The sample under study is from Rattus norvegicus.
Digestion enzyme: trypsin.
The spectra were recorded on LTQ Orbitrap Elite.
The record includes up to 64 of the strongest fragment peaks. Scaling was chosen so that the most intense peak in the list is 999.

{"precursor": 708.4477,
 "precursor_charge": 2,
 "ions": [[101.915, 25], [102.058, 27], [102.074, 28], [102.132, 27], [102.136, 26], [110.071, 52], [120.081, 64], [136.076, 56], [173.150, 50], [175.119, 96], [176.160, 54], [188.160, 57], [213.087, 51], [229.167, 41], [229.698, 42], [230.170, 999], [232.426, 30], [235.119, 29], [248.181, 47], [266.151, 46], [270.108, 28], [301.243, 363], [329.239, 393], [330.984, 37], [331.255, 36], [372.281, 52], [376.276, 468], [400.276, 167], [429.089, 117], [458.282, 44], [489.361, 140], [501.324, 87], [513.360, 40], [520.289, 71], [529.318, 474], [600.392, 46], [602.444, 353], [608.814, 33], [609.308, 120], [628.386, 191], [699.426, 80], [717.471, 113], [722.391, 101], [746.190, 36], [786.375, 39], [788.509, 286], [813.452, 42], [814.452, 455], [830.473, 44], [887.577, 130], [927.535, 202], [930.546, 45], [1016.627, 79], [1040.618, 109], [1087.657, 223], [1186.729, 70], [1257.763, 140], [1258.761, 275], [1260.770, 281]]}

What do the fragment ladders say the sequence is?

The precursor appears at m/z 708.4477 with charge 2+; its neutral mass is 1414.881 Da.

y fragments, read from the C-terminus, starting with one water and one proton (19.018):
y1 376.276: +357.258 = K(+229.16)
y2 489.361: +113.085 = L/I
y3 602.444: +113.083 = L/I
y4 717.471: +115.027 = D
y5 788.509: +71.038 = A
y6 887.577: +99.068 = V
y7 1016.627: +129.050 = E
y8 1087.657: +71.030 = A
Taking the last y ion from MH+ leaves 328.23 = V with the terminal +229.16

b fragments, read from the N-terminus, starting with one proton (1.007):
b1 329.239: +328.232 = V with the terminal +229.16
b2 400.276: +71.037 = A
b3 529.318: +129.042 = E
b4 628.386: +99.068 = V
b5 699.426: +71.040 = A
b6 814.452: +115.026 = D
b7 927.535: +113.083 = L/I
b8 1040.618: +113.083 = L/I
Delta mass, final b ion to full peptide (MH+ minus water): 357.26 = K(+229.16)

Matched peptide: (tmt)-VAEVADLLK(tmt). Calculated mass: 1414.880 Da. The mass differences alone cannot distinguish L from I.

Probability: 99%
Fragment matches: y1 376.276, y2 489.361, y3 602.444, y4 717.471, y5 788.509, y6 887.577, y7 1016.627, y8 1087.657, b1 329.239, b2 400.276, b3 529.318, b4 628.386, b5 699.426, b6 814.452, b7 927.535, b8 1040.618, a1 301.243, a2 372.281, a3 501.324, a4 600.392, tag ion 230.170